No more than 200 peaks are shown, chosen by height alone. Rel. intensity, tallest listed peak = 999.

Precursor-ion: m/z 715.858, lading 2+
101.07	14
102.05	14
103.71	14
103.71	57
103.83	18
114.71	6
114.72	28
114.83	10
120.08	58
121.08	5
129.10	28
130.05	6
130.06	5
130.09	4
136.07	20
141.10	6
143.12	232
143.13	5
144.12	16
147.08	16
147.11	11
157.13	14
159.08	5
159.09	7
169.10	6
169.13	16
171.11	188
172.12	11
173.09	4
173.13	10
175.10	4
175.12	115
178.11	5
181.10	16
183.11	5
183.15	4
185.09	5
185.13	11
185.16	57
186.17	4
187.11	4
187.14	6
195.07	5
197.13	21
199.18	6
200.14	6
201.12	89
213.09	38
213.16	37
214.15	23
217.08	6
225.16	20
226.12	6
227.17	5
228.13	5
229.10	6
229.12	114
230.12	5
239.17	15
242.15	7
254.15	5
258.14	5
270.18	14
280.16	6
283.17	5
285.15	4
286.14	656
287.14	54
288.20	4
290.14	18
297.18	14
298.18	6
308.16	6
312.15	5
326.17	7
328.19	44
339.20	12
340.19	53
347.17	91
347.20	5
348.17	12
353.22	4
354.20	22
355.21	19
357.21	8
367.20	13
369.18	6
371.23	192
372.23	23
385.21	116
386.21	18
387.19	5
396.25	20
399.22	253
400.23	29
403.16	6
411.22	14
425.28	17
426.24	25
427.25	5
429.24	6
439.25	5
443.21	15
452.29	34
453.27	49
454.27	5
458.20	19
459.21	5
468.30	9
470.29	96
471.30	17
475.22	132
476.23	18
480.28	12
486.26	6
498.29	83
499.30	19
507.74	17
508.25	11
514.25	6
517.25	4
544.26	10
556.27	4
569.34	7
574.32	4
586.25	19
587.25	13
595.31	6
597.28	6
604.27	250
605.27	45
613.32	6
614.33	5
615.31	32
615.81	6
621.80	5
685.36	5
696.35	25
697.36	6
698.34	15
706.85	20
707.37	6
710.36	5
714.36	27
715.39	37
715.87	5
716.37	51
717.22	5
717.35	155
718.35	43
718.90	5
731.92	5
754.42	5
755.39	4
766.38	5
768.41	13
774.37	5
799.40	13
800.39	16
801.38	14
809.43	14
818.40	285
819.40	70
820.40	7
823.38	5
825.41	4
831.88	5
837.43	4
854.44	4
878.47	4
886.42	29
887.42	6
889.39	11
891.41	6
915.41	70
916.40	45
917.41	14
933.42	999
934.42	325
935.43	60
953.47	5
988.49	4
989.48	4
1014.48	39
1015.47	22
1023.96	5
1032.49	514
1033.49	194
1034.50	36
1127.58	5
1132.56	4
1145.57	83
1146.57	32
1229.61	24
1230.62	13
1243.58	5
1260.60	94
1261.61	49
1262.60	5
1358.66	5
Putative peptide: GLDLVDTIEQGDR [confident]
Chemical formula: C59H99N17O24 | Matched intensity: 77% | Bond coverage: 10 of 12 | Neutral mass: 1429.701 Da
Assignments: 101.07 -> imm(Q) | 102.05 -> imm(E) | 143.12 -> a2 | 144.12 -> a2 13C | 171.11 -> b2 | 172.12 -> b2 13C | 175.12 -> y1 | 185.16 -> int. LV-CO | 186.17 -> int. LV-CO 13C | 201.12 -> int. LD-CO | 213.16 -> int. LV | 217.08 -> int. DT | 229.12 -> int. LD | 230.12 -> int. LD 13C | 258.14 -> a3 | 286.14 -> b3 | 287.14 -> b3 13C | 290.14 -> y2 | 328.19 -> int. DLV | 347.17 -> y3 | 348.17 -> y3 13C | 371.23 -> a4 | 372.23 -> a4 13C | 399.22 -> b4 | 400.23 -> b4 13C | 429.24 -> int. LVDT | 443.21 -> int. DLVD | 458.20 -> y4-NH3 | 459.21 -> int. DTIE | 470.29 -> a5 | 471.30 -> a5 13C | 475.22 -> y4 | 476.23 -> y4 13C | 480.28 -> b5-H2O | 498.29 -> b5 | 499.30 -> b5 13C | 507.74 -> y9-H2O++ | 508.25 -> y9-H2O++ 13C | 586.25 -> y5-H2O | 604.27 -> y5 | 605.27 -> y5 13C | 613.32 -> b6 | 621.80 -> y11-H2O++ | 696.35 -> b7-H2O | 697.36 -> b7-H2O 13C | 706.85 -> precursor-H2O++ | 800.39 -> y7-H2O | 801.38 -> y7-NH3 | 809.43 -> b8-H2O | 818.40 -> y7 | 819.40 -> y7 13C | 820.40 -> y7 13C2 | 915.41 -> y8-H2O | 916.40 -> y8-NH3 | 917.41 -> y8-NH3 13C | 933.42 -> y8 | 934.42 -> y8 13C | 935.43 -> y8 13C2 | 1014.48 -> y9-H2O | 1015.47 -> y9-H2O 13C | 1032.49 -> y9 | 1033.49 -> y9 13C | 1034.50 -> y9 13C2 | 1145.57 -> y10 | 1146.57 -> y10 13C | 1243.58 -> y11-NH3 | 1260.60 -> y11 | 1261.61 -> y11 13C

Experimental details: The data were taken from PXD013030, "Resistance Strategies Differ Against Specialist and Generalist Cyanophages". The sample: organism: Synechococcus; treatment: cyanophage infection. Protease: trypsin. Fragmentation: HCD; instrument: Q Exactive.